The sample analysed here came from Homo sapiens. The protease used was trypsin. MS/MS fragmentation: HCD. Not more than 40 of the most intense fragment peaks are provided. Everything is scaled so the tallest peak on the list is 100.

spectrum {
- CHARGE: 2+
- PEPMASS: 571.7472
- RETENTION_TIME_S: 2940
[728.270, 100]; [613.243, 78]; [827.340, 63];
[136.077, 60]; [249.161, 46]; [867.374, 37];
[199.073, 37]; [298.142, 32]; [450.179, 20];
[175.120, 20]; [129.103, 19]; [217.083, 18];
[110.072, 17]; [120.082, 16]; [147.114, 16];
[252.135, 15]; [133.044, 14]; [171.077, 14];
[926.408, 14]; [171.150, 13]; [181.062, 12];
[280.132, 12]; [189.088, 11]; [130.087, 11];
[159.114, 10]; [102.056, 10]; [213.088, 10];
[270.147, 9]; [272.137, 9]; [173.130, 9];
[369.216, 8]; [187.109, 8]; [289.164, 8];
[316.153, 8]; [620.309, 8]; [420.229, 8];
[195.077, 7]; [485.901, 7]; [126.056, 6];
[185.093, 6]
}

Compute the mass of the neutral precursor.
It is 1141.480 Da, since (m/z − 1.00728) × 2 gives that value.

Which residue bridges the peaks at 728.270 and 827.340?
With a residue mass of 99.068, valine (V) matches the gap of 99.070.

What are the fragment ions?
| m/z | ion |
|---|---|
| 175.12 | y1 |
| 450.18 | y3 |
| 613.24 | y4 |
| 728.27 | y5 |
| 827.34 | y6 |
| 926.41 | y7 |
| 217.08 | b2 |
| 316.15 | b3 |
| 272.14 | y2-18 |
| 199.07 | b2-18 |
| 298.14 | b3-18 |
| 102.06 | a1 |
| 189.09 | a2 |
| 159.11 | int. SV-28 |
| 187.11 | int. SV |
| 133.04 | C(cam) immonium |
| 136.08 | Y immonium |

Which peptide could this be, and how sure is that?
ESVVDYC[+57.0215]N[+0.9840]R (prob. 99%)

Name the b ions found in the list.
b2 and b3.

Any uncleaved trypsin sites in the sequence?
The peptide contains none.

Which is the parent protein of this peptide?
Translocation protein SEC62 (SEC62, Q99442), residues 76 to 84.